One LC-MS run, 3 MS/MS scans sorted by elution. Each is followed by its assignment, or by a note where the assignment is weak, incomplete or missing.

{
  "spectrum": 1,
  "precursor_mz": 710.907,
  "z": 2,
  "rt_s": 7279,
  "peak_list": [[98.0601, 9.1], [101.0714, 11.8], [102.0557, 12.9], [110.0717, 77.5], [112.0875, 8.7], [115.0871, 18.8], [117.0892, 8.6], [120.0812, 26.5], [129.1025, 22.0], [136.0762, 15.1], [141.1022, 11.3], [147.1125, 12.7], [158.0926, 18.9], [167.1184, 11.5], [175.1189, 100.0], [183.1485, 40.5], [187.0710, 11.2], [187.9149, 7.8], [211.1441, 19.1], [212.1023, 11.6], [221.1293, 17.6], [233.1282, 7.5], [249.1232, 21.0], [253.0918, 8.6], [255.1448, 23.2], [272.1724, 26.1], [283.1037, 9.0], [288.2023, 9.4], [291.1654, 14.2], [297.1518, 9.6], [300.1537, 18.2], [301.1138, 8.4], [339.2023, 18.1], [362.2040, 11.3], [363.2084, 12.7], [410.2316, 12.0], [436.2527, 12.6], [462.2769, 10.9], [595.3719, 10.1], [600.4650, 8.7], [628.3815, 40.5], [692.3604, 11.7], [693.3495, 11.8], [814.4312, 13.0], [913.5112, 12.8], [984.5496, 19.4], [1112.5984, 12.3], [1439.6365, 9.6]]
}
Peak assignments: no assignments
Proposed peptide: unassigned
Precursor neutral mass: 1419.799 Da

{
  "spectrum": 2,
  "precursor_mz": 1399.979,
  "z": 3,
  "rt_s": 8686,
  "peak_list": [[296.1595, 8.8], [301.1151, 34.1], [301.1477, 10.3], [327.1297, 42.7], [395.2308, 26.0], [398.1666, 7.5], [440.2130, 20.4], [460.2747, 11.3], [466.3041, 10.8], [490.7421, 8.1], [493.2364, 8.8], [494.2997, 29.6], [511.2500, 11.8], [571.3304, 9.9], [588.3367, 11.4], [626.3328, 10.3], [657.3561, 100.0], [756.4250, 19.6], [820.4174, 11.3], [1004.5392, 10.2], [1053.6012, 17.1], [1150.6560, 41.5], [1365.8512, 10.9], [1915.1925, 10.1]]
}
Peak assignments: no assignments
Proposed peptide: unknown
Precursor neutral mass: 4196.915 Da

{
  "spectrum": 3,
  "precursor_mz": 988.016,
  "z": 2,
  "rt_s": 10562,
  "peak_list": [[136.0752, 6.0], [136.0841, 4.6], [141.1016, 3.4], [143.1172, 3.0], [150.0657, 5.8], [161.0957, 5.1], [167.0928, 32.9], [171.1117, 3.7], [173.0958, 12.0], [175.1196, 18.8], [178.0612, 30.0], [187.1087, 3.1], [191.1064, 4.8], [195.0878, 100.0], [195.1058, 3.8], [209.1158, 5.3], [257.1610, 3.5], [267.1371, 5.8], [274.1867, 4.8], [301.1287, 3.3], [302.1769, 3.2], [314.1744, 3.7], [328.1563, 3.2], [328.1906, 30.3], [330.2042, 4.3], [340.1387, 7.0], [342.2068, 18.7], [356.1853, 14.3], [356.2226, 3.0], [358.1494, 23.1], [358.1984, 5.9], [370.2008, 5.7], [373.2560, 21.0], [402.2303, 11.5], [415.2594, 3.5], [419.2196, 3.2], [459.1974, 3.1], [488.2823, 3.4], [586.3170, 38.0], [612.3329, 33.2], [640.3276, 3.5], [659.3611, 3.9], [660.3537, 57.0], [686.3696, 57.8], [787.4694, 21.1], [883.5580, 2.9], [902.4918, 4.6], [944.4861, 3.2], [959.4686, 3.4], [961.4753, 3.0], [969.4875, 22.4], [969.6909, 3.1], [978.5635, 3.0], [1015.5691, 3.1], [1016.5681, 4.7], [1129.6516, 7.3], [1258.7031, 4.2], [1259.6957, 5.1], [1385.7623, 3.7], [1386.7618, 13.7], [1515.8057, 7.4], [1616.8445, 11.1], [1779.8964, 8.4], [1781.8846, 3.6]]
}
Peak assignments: y1+ (175.1196), y5+ (660.3537), b3+ (302.1769), b4+ (415.2594), b13+ (1386.7618), b14+ (1515.8057)
Proposed peptide: TLSLVGQM[Oxidation]AERLAEERR
Posterior probability: 35%
Precursor neutral mass: 1974.017 Da

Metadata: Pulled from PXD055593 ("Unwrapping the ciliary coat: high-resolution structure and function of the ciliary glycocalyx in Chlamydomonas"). The material is from Chlamydomonas reinhardtii. The sample: strain: M32; genotype: wild type; material: isolated cilia. enzyme=trypsin. Instrument: Q Exactive HF; fragmentation: HCD.